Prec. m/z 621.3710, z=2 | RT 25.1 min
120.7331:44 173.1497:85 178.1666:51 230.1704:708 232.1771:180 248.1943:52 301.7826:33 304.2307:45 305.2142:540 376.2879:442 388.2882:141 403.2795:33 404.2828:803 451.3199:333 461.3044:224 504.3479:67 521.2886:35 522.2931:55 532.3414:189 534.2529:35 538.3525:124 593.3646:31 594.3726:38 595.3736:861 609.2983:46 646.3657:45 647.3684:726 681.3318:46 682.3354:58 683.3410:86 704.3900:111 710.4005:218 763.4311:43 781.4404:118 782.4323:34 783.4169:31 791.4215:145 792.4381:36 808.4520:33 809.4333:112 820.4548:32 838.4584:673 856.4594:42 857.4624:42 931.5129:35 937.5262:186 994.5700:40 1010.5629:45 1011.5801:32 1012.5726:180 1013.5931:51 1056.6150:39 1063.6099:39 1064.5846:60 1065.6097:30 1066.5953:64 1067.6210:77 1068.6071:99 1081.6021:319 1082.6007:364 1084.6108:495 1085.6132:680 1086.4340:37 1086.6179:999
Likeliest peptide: (+304.21)-VGADGSK(+304.21) 99%
Mods: a TMTpro tag on the N-terminus and a TMTpro tag on K7; Calculated monoisotopic mass: 1240.7272 Da; Mass error: +0.2 ppm; Intensity explained: 48%; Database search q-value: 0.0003; Precursor neutral mass: 1240.727 Da; Order not fixed by the main ion series: none
Labelled peaks: 305.2142 (cleaved tag), 376.2879 (a1+), 404.2828 (b1+), 451.3199 (y1+), 461.3044 (b2+), 504.3479 (a3+), 532.3414 (b3+), 538.3525 (y2+), 595.3736 (y3+), 647.3684 (b4+), 704.3900 (b5+), 710.4005 (y4+), 763.4311 (y5-H2O+), 781.4404 (y5+), 791.4215 (b6+), 820.4548 (y6-H2O+), 838.4584 (y6+)

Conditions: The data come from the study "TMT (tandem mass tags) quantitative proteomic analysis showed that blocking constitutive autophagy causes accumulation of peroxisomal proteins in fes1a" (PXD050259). Organism of origin: Arabidopsis thaliana. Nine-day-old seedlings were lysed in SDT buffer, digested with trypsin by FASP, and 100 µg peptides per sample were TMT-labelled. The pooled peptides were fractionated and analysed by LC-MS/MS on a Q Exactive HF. Sample details: material: seedlings; medium: MS solid medium. Digestion was done with trypsin. Spectra were acquired by HCD fragmentation; the instrument was Q Exactive HF.